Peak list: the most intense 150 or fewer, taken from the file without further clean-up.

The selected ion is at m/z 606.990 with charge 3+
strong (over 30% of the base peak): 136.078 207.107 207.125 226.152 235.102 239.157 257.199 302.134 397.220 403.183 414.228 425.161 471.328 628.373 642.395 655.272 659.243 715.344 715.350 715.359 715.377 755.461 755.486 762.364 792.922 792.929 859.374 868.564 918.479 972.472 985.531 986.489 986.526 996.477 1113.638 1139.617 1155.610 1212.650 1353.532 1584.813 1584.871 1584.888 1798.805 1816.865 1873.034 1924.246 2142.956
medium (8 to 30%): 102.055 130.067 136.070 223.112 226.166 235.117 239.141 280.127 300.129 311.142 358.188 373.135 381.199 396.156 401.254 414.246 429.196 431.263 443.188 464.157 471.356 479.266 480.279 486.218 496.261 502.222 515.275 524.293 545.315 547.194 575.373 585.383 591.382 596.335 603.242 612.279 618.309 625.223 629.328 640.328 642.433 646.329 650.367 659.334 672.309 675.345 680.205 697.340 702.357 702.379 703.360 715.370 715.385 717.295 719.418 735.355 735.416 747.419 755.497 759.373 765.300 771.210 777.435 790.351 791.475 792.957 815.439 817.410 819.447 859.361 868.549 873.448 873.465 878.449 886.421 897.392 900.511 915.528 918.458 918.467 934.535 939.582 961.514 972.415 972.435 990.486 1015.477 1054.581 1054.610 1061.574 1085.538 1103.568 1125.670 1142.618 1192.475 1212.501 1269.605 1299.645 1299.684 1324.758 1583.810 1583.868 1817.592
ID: SFGDLSSADAILGNPKVK
Conf.: probable
Modifications: none
Share of listed intensity explained: 11%
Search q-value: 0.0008
Observed mass: 1817.948 Da
Order not shown by the fragments: S1-F2, G3-L5, D9-A10, P15-K18
Peak assignments:
y4: 471.328
y5: 585.383
y6: 642.395
y7: 755.486
y8: 868.564
y10: 1054.610
y11: 1125.670
y13(2+): 650.367
y16: 1584.871
y16(2+): 792.929
b5-18: 502.222

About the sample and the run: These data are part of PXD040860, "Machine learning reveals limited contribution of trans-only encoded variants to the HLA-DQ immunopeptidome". Material from Homo sapiens was analysed. Conditions of this sample: run type: fraction series; strain: IHW09052; material: HLA-homozygous B lymphoblastoid cells; medium: RPMI with 15% fetal bovine serum and sodium pyruvate; extract: HLA-DQ-bound peptides (SPVL3 antibody affinity eluate); fraction: RP-HPLC fraction 22. No protease step here; the peptides were measured undigested. Mass spectrometer used: TripleTOF 5600.